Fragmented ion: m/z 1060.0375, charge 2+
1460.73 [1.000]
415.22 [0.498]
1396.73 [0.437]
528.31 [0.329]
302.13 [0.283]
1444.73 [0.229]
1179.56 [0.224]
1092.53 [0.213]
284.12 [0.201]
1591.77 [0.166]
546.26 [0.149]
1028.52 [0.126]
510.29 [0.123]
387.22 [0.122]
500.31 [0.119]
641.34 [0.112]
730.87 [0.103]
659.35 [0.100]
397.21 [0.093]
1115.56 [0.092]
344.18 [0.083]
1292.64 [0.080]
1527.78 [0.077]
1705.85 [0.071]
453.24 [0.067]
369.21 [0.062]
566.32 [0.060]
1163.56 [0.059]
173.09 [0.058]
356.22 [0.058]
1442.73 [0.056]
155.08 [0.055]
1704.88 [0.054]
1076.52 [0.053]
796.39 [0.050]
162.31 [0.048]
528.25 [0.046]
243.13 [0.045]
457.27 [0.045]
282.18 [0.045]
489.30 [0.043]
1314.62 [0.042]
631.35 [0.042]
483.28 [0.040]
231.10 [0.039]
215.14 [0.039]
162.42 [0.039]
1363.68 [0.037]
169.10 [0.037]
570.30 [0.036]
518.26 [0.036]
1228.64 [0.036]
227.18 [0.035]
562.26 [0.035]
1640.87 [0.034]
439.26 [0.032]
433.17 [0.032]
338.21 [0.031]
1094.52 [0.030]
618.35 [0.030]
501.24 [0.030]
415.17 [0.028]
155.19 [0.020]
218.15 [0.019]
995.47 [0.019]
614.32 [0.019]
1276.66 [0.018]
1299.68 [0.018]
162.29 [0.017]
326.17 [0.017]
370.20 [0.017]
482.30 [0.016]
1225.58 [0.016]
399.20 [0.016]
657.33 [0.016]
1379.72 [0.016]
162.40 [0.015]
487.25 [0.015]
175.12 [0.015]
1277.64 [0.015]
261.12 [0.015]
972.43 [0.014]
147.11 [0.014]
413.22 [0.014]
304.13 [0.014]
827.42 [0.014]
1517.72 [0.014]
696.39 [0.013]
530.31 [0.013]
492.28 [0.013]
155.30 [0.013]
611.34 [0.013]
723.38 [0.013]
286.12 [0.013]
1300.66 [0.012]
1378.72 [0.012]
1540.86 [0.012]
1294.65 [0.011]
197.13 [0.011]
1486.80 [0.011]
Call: ATEILMPALSPTM(ox)EEGTLAK 0.99
Molecular formula: C91H155N21O32S2
Share of listed intensity explained: 77%
Bond coverage: 14 of 19
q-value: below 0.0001
From protein: Pyruvate dehydrogenase E1 component subunit beta (Pden_3891, A1B8W3)
Location: 2-21
Protein's organism: Paracoccus denitrificans
Measured neutral mass: 2118.060 Da
Order not fixed by the main ion series: A1-T2, T12-E14, G16-L18
Annotation:
y1 147.11
b2-H2O 155.08
int PA 169.10
b2 173.09
int TL-H2O 197.13
int TL 215.14
y2 218.15
int IL 227.18
int TE 231.10
int EI 243.13
int PAL 282.18
b3-H2O 284.12
b3 302.13
int TEI-H2O 326.17
int EIL-H2O 338.21
int TEI 344.18
int EIL 356.22
int PALS 369.21
a4 387.22
b4-H2O 397.21
int LMPA 413.22
b4 415.22
int SPTM(ox) 433.17
int TEIL 457.27
y5 489.30
a5 500.31
b5-H2O 510.29
b5 528.31
y6 618.35
a6 631.35
b6-H2O 641.34
b6 659.35
y14^2 730.87
y15^2 796.39
y9 995.47
y10-CH4SO 1028.52
y10 1092.53
y11-CH4SO 1115.56
y11 1179.56
y12-CH4SO 1228.64
y12 1292.64
y13-CH4SO 1299.68
y13 1363.68
y14-CH4SO 1396.73
y14-H2O 1442.73
y14 1460.73
y15-CH4SO 1527.78
y15 1591.77

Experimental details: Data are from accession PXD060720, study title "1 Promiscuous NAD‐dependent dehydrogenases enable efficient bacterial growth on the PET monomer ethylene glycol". Sample species: Paracoccus denitrificans SD1. Sample details: material: cells. Peptides were generated by digestion with trypsin. The measurements used Orbitrap Exploris 480 as the mass spectrometer and HCD for fragmentation.